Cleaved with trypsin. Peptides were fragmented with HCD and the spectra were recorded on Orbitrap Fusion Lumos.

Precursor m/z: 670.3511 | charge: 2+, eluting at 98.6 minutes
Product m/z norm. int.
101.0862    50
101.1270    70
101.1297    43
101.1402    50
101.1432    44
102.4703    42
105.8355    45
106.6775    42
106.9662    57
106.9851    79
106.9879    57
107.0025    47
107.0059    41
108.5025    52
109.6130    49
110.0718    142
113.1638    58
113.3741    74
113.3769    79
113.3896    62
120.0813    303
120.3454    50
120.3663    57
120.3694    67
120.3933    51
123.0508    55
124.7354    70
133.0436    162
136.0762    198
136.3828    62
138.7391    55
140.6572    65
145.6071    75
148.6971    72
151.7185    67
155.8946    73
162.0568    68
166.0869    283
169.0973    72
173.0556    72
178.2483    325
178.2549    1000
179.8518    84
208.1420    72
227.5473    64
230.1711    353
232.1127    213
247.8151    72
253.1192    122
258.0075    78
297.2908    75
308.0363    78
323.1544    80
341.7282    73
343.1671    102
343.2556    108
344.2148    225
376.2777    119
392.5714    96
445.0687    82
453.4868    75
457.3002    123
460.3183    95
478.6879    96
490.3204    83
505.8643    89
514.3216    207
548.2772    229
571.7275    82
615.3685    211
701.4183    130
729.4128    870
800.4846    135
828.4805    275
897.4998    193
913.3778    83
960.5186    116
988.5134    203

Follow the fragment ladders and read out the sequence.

The neutral mass is 1338.688 Da for the 2+ precursor at m/z 670.3511.

b ladder, starting at 1.007 for a proton, read from the N-terminus:
b1 344.2148: +343.2075 = N with the terminal +229.16
b2 457.3002: +113.0854 = L/I
b3 514.3216: +57.0214 = G
b4 615.3685: +101.0469 = T
b5 729.4128: +114.0443 = N
b6 828.4805: +99.0677 = V
b7 988.5134: +160.0329 = C(+57.02)
What is left from the last b ion to MH+ less water: 333.17 = an unread stretch

Partial sequence: (+229.16)-NLGTNVC(+57.02)[gap 333.17]. L = Leu or Ile.

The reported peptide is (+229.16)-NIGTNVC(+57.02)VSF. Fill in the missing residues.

- VSF: calculated 333.169, observed 333.17
Whole peptide: calculated 1338.680 Da, measured 1338.688.

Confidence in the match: secure, 99%
Interpreted peaks:
* 120.0813 = F immonium
* 133.0436 = C(cam) immonium
* 166.0869 = y1
* 230.1711 = cleaved tag
* 253.1192 = y2
* 344.2148 = b1
* 457.3002 = b2
* 514.3216 = b3
* 615.3685 = b4
* 701.4183 = a5
* 729.4128 = b5
* 800.4846 = a6
* 828.4805 = b6
* 960.5186 = a7
* 988.5134 = b7